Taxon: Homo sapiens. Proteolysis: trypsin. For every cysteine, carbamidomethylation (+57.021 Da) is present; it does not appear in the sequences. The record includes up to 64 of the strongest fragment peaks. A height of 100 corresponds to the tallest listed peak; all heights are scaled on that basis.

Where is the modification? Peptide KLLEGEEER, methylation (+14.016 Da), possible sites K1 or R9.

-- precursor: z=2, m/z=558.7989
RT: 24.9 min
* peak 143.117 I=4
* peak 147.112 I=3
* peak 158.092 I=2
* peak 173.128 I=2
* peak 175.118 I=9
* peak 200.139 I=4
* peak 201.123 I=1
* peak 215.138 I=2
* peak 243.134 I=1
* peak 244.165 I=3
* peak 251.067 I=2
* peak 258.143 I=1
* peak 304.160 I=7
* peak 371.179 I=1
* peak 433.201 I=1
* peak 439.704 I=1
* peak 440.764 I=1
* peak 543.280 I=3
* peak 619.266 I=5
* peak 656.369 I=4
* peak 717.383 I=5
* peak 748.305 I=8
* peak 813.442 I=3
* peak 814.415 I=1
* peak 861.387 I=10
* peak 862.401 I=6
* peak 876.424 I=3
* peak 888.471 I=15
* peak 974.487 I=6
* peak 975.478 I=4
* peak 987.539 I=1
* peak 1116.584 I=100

The residue carrying it is K1: K[+14.0157]LLEGEEER. Placement on K1 fits y1 at 175.118, y6 at 748.305 and y7 at 861.387; placement on R9 does not.

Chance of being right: 90%
Peaks accounted for: 1116.584: precursor, 861.387: y7, 175.118: y1, 748.305: y6, 304.160: y2, 974.487: y8, 619.266: y5, 813.442: b7, 158.092: y1-NH3, 433.201: y3